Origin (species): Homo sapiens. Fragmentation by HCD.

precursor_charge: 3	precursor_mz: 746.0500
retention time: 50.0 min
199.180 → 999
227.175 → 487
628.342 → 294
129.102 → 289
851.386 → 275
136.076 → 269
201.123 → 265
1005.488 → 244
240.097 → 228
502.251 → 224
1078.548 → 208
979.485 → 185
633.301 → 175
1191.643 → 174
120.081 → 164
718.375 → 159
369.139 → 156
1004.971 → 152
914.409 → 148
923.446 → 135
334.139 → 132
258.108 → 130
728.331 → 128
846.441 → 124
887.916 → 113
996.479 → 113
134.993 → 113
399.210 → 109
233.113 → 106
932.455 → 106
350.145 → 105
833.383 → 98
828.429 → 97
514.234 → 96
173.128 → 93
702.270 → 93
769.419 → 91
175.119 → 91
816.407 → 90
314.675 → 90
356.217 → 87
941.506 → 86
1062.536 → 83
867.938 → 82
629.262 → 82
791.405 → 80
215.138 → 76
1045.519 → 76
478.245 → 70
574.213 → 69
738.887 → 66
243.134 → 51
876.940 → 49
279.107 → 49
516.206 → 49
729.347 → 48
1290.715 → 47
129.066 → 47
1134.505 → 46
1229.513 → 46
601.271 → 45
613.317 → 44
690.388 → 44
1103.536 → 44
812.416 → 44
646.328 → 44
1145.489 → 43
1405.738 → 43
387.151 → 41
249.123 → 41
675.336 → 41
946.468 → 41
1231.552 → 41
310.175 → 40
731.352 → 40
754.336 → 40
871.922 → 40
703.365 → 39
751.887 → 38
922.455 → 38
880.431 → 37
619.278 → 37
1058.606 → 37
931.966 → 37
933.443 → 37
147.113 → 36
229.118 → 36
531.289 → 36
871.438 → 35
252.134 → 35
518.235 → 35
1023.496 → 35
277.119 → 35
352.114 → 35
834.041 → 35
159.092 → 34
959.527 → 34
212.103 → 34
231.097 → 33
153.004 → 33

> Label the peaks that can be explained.
233.113: y2 +VD
502.251: y5 +PAT
754.336: y7 +HD
851.386: y8 +P
979.485: y9 +K
1078.548: y10 +V
1191.643: y11 +I
1290.715: y12 +V
1405.738: y13 +D
703.365: y13²⁺
738.887: y14²⁺ +A
812.416: y15²⁺ +F
876.940: y16²⁺ +E
1005.488: y18²⁺ +EQ
227.175: b2 +LL
356.217: b3 +E
613.317: b5 +QE
1045.519: b9
833.383: y8-H2O
867.938: y16-H2O²⁺
931.966: y17-H2O²⁺
932.455: y17-NH3²⁺
996.479: y18-H2O²⁺
199.180: a2
173.128: internal-TV-CO
201.123: internal-TV
215.138: internal-LE-CO
240.097: internal-EQ-H2O
243.134: internal-LE
249.123: internal-EF-CO
258.108: internal-EQ
277.119: internal-EF
334.139: internal-FAD
350.145: internal-PHD
369.139: internal-EQE-H2O
387.151: internal-EQE
518.235: internal-PHDPA
619.278: internal-PHDPAT
120.081: imm. F

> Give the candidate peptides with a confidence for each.
LLEQEFADVIVKPHDPATVD [high]

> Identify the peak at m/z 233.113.
What appears at m/z 233.113 is y2, namely the last 2 residues (VD), charge 1+.

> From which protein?
Cornulin (CRNN, Q9UBG3), residues 36 to 55.

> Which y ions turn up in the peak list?
y2, y5, y7, y8, y9, y10, y11, y12, y13, y14, y15, y16 and y18.